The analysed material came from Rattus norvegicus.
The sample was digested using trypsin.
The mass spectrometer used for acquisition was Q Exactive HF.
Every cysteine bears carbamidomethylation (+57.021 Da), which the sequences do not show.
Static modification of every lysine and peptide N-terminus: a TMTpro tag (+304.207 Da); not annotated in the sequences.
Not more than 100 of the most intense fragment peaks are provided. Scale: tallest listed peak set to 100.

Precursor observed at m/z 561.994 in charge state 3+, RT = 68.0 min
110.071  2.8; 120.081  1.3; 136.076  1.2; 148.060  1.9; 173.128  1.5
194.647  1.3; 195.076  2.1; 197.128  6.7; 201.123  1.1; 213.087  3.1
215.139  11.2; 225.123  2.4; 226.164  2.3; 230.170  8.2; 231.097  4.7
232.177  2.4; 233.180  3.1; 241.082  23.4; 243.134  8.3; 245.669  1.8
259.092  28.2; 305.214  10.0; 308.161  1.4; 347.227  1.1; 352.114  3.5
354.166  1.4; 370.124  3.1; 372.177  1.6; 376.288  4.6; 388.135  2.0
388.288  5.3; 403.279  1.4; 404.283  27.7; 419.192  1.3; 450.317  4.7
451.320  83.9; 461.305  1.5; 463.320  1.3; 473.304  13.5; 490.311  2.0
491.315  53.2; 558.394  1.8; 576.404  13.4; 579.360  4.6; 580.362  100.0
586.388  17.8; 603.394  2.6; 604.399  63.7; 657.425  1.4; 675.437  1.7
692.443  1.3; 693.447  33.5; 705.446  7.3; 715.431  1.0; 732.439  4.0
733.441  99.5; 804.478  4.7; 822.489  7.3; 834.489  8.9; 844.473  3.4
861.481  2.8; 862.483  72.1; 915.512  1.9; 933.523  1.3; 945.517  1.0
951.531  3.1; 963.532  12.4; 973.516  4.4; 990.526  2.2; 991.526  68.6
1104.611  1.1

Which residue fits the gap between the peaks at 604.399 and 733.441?
Observed 129.042, residue mass 129.043, matched to glutamate (E).

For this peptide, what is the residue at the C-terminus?
Lysine, symbol K.

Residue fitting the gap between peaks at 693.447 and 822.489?
Spacing 129.042 -> glutamate (E), residue mass 129.043.

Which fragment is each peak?
internal-SI-CO at 173.128, internal-SI at 201.123, internal-IE-CO at 215.139, internal-IE-H2O at 225.123, y1++ at 226.164, internal-EE-CO at 231.097, internal-EE-H2O at 241.082, internal-IE at 243.134, internal-EE at 259.092, whole tag at 305.214, y3++ at 347.227, internal-IEE-H2O at 354.166, internal-EEE-H2O at 370.124, internal-IEE at 372.177, a1 at 376.288, internal-EEE at 388.135, b1 at 404.283, y1 at 451.320, a2 at 463.320, b2-H2O at 473.304, b2 at 491.315, a3 at 576.404, y2 at 580.362, b3-H2O at 586.388, b3 at 604.399, y3-H2O at 675.437, y3 at 693.447, a4 at 705.446, b4-H2O at 715.431, b4 at 733.441, y4-H2O at 804.478, y4 at 822.489, a5 at 834.489, b5-H2O at 844.473, b5 at 862.483, y5-H2O at 933.523, y5 at 951.531, a6 at 963.532, b6-H2O at 973.516, b6 at 991.526, b7 at 1104.611

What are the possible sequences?
VSIEEELEK (0.99)

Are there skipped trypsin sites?
Count: 0.

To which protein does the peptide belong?
Potassium channel tetramerization domain containing 16 (Kctd16, A0ABK0M5I7), residues 388 to 396; it is shared, with other genes numbering 1.